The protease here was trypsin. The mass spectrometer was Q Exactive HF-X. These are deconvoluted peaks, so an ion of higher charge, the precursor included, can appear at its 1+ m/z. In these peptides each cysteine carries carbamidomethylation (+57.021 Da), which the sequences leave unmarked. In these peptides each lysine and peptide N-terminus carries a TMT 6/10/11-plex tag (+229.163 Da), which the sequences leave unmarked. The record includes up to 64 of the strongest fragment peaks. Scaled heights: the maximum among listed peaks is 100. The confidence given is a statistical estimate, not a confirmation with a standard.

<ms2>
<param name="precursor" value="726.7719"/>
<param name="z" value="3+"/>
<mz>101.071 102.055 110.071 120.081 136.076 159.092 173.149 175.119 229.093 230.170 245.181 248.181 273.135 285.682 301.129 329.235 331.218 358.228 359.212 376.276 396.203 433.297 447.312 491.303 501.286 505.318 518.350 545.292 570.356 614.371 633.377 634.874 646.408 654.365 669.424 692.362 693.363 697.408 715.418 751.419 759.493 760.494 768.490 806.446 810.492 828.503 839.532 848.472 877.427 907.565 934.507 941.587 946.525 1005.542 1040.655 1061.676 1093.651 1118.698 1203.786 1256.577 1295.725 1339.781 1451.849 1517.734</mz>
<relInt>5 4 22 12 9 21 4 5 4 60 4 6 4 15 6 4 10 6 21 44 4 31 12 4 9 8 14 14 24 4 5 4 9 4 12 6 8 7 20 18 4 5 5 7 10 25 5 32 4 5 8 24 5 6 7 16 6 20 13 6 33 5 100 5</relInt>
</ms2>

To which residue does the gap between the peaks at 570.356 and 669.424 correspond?
Subtraction gives 99.068, which matches the residue mass of valine (V) (99.068).

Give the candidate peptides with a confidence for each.
* VGDITILVNNAAVVHGK [high]

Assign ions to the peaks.
- H immonium, 110.071
- intact tag, 230.170
- y3^2+, 285.682
- b1, 329.235
- y1, 376.276
- y2, 433.297
- b3, 501.286
- y3, 570.356
- b4, 614.371
- y4, 669.424
- b5-H2O, 697.408
- b5, 715.418
- y5, 768.490
- b6-H2O, 810.492
- b6, 828.503
- y6, 839.532
- b7, 941.587
- b8, 1040.655
- b11, 1339.781

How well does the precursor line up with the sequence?
The error is 0.0 ppm, given a calculated m/z of 726.7719.

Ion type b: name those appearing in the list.
b1, b3, b4, b5, b6, b7, b8 and b11.